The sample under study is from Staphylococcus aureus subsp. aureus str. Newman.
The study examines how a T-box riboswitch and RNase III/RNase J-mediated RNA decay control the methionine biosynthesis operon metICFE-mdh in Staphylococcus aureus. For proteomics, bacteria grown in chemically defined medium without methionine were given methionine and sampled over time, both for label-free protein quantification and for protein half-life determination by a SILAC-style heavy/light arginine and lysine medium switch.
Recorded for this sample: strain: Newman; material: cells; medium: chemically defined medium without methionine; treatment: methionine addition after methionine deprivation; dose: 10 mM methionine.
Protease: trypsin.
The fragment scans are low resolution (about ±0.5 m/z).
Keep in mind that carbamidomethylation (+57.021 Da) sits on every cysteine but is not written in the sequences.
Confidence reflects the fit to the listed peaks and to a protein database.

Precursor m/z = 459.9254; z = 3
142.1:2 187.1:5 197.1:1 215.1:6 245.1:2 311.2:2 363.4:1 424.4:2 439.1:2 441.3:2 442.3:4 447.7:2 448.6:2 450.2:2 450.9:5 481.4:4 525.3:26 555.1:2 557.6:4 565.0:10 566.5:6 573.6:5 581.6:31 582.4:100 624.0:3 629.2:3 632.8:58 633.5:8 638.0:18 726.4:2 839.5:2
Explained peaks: [(726.4, "y6"), (839.5, "y7 +L"), (525.3, "y9^2+ +PL"), (582.4, "y10^2+ +N"), (632.8, "y11^2+ +T"), (215.1, "b2 +IT"), (442.3, "y4-18"), (624.0, "y11-18^2+"), (450.9, "b8-18^2+"), (187.1, "a2")]
First choice: ITNPLLHEFGTK[Label:13C(6)15N(2)]
Estimated probability: 90%
Theoretical neutral mass: 1376.7543 Da
Precursor mass error: +0.0 ppm
Explained intensity: 65%
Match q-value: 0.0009
Stretches of unproven order: P4-L5, H7-K12